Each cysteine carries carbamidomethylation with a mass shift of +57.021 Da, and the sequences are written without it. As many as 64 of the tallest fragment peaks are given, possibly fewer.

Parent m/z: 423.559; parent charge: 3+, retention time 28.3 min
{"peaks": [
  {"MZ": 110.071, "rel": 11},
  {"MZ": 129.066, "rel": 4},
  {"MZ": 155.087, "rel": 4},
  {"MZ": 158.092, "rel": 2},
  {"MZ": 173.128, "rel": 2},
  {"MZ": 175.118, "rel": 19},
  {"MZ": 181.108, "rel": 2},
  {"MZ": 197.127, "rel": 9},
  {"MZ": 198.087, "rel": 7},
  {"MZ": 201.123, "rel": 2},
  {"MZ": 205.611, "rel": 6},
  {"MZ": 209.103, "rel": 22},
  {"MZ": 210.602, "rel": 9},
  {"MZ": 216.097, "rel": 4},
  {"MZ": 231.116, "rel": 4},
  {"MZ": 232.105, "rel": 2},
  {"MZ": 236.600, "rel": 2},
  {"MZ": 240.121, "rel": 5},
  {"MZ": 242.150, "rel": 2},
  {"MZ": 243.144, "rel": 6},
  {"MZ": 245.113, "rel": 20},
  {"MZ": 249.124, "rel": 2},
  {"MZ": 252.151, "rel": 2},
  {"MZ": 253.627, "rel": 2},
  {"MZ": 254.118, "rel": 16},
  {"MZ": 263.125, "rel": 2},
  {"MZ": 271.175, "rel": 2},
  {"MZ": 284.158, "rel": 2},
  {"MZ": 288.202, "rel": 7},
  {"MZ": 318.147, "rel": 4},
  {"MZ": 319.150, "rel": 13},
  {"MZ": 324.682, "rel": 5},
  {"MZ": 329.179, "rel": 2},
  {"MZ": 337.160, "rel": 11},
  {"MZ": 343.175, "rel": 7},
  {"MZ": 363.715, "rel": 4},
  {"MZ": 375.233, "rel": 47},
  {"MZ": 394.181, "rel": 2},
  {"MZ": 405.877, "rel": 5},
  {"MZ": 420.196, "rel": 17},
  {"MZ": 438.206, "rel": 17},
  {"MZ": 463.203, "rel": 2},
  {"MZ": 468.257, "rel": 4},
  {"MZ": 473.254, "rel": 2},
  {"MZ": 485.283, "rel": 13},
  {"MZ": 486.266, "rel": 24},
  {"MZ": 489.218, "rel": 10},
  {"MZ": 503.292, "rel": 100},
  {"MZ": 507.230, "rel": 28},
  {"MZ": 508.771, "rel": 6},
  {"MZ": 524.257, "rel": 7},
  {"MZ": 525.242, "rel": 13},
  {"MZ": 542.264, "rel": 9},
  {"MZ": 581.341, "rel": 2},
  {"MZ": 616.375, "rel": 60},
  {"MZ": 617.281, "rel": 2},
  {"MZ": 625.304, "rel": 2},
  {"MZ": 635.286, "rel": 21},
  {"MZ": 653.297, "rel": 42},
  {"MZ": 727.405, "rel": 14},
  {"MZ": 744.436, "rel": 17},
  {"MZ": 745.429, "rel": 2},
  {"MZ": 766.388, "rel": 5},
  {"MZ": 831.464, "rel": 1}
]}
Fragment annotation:
ion	m/z
y1 +R	175.12
y2 +I	288.20
y3 +S	375.23
y4 +Q	503.29
y4(2+)	252.15
y5 +I	616.38
y6 +Q	744.44
y7 +S	831.46
b2 +HA	209.10
b3 +Q	337.16
b4 +T	438.21
b5 +S	525.24
b5(2+)	263.13
b6 +Q	653.30
b7 +I	766.39
y1-17	158.09
y2-17	271.18
y4-18	485.28
y4-17	486.27
y4-18(2+)	243.14
y6-17	727.41
y6-18(2+)	363.72
b3-18	319.15
b4-18	420.20
b4-18(2+)	210.60
b5-18	507.23
b5-18(2+)	254.12
b6-18	635.29
b6-18(2+)	318.15
a2	181.11
a6	625.30
internal-SI-28	173.13
internal-SQ-18	198.09
internal-SI	201.12
internal-SQ	216.10
internal-QI	242.15
internal-SQI	329.18
H immonium	110.07
Interpretation: HAQTSQIQSIR
Reliability: 0.99
Other possibilities: n/a
Mods: none; Elemental formula: C52H89N19O18; Theoretical neutral mass: 1267.6633 Da; Share of listed intensity explained: 82%; Protein: Beta-crystallin A3 (CRYBA1, P05813); Residues: 201-211; Residues the ladder does not order: H1-A2

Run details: The sample analysed here came from Homo sapiens. Fragmentation | HCD.